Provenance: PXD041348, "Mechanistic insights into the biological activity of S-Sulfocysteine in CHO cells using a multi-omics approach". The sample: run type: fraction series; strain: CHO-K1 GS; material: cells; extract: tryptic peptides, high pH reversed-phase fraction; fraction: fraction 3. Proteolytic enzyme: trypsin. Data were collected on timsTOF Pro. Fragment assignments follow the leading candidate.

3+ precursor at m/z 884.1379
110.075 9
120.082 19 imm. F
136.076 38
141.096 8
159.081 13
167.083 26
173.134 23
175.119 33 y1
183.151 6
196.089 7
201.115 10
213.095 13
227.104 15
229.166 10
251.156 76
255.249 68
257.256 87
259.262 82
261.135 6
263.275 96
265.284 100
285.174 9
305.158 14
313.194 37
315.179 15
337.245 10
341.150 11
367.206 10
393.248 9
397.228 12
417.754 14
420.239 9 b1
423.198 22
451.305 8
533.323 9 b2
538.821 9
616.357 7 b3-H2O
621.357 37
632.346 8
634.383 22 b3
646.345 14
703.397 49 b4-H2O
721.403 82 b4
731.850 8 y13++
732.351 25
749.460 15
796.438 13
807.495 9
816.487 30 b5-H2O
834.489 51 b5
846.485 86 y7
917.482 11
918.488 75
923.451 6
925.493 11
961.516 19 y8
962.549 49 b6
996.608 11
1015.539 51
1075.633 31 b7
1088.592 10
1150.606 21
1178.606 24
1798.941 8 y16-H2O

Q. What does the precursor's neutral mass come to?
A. M = (m/z − 1.00728) × 3 = 2649.392 Da.

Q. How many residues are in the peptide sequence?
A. Its length is 21 residues.

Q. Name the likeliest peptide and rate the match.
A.
* [TMTpro]-DLTSIQLLPSGEMDPNFISIR (very high)

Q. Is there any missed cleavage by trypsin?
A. None present.

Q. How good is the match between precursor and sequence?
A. The theoretical value, m/z 884.1409, yields a relative error of -3.4 ppm.

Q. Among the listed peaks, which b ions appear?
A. b1, b2, b3, b4, b5, b6 and b7.